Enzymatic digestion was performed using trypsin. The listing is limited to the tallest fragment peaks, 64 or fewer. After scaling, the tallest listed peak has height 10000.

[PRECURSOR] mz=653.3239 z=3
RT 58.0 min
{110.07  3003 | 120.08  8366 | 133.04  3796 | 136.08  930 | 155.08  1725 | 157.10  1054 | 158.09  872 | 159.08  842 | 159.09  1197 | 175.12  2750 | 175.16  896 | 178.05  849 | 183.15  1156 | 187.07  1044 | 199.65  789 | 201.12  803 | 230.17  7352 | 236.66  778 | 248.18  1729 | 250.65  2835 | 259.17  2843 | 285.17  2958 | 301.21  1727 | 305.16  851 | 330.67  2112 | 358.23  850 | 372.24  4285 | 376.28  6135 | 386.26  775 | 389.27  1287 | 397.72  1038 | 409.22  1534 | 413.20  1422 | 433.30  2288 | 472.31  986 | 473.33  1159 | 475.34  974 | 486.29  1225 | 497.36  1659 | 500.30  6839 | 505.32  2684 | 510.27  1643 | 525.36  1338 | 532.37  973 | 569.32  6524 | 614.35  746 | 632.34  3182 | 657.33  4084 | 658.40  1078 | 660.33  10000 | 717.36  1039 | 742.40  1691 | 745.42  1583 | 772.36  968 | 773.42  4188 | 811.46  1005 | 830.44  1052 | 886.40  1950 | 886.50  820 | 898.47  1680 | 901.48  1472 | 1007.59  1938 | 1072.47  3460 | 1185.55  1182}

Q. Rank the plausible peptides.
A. {"(+229.16)-AAQC(+57.02)LLGENDFTSFR": 0.99}

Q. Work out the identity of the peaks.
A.
120.08 → immonium F
133.04 → immonium C(cam)
158.09 → y1-NH3
175.12 → y1
230.17 → tag ion
301.21 → b1
305.16 → y2-NH3
372.24 → b2
409.22 → y3
472.31 → a3
500.30 → b3
510.27 → y4
632.34 → a4
657.33 → y5
660.33 → b4
745.42 → a5
772.36 → y6
773.42 → b5
886.40 → y7
886.50 → b6
1072.47 → y9
1185.55 → y10
Likely co-fragmented peptide: (+229.16)-EGEATLAPSLDLVGK(+229.16), charge 3, m/z 653.38; its peaks: y1 376.28, y2 433.30, y3 532.37, b5 717.36, b6 830.44, b7 901.48